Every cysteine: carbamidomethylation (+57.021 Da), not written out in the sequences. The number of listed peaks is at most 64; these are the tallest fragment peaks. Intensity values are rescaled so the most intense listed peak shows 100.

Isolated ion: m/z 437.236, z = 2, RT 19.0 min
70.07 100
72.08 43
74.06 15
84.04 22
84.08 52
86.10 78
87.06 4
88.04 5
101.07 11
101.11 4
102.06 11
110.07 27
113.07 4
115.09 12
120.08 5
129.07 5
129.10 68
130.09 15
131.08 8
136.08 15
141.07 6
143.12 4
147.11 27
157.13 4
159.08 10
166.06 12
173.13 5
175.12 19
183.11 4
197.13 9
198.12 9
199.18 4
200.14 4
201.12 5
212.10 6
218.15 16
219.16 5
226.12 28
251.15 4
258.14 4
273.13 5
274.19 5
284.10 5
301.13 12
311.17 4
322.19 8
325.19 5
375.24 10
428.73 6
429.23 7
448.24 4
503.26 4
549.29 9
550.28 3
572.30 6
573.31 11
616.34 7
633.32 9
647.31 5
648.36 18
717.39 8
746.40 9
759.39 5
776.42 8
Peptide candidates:
- PQVTTEAK: high, 99%
Formula: C37H64N10O14
Backbone bonds with an ion: 6 of 7
Protein: Cell cycle exit and neuronal differentiation protein 1 (CEND1, Q8N111)
Marked peaks: y1 147.11, y2 218.15, y4 448.24, y5 549.29, y6 648.36, y7 776.42, b2 226.12, b3 325.19, y1-H2O 129.10, y1-NH3 130.09, y2-H2O 200.14, y2-NH3 201.12, y7-NH3 759.39, a2 198.12, precursor-NH3(2+) 428.73, imm(P) 70.07, imm(V) 72.08, imm(T) 74.06, imm(E-H2O) 84.04, imm(K-NH3) 84.08, imm(Q) 101.07, imm(K) 101.11, imm(E) 102.06

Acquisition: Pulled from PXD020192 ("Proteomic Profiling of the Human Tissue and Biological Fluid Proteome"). Sample origin: Homo sapiens. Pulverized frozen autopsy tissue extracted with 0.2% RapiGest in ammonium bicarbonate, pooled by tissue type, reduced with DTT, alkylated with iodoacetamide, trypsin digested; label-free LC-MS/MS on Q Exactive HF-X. Sample conditions: material: frontal cortex; clinical group: normal. Digestion enzyme: trypsin. The fragmentation method was HCD.